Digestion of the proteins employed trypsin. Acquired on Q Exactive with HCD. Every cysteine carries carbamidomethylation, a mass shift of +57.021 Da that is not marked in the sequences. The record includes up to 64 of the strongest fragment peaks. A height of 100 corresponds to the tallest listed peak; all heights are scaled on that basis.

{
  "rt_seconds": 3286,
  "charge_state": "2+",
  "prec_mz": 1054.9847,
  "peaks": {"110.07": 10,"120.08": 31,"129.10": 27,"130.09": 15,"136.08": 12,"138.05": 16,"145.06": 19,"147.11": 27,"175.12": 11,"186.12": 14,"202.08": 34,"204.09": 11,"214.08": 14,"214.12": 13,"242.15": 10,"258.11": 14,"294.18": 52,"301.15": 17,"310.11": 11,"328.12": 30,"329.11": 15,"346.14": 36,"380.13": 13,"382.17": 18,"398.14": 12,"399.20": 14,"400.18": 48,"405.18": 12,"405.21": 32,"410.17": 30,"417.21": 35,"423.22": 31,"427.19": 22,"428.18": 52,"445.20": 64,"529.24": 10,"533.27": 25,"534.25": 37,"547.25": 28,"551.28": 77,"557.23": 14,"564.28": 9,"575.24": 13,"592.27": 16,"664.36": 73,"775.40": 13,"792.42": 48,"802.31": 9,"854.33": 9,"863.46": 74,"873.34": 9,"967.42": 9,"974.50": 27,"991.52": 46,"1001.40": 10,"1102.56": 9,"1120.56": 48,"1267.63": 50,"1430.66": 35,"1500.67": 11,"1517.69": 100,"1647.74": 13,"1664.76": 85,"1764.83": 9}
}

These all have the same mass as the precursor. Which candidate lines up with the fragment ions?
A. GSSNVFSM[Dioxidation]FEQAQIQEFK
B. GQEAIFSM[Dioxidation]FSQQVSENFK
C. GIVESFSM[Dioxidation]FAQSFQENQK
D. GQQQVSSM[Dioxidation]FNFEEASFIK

Option A.

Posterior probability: 0.90
Assignments: 120.08 -> immonium F; 129.10 -> y1-H2O; 130.09 -> y1-NH3; 145.06 -> b2; 147.11 -> y1; 186.12 -> int. NV-CO; 202.08 -> int. SN; 214.08 -> b3-H2O; 214.12 -> int. NV; 242.15 -> int. QI; 258.11 -> int. EQ; 294.18 -> y2; 301.15 -> int. SNV; 328.12 -> b4-H2O; 329.11 -> b4-NH3; 346.14 -> b4; 380.13 -> int. FSM[Dioxidation]-H2O; 398.14 -> int. FSM[Dioxidation]; 405.18 -> int. FEQ; 405.21 -> y3-H2O; 417.21 -> a5; 423.22 -> y3; 427.19 -> b5-H2O; 428.18 -> b5-NH3; 445.20 -> b5; 533.27 -> y4-H2O; 534.25 -> y4-NH3; 551.28 -> y4; 564.28 -> a6; 575.24 -> b6-NH3; 592.27 -> b6; 664.36 -> y5; 775.40 -> y6-NH3; 792.42 -> y6; 863.46 -> y7; 974.50 -> y8-NH3; 991.52 -> y8; 1102.56 -> y9-H2O; 1120.56 -> y9; 1267.63 -> y10; 1430.66 -> y11; 1500.67 -> y12-NH3; 1517.69 -> y12; 1647.74 -> y13-NH3; 1664.76 -> y13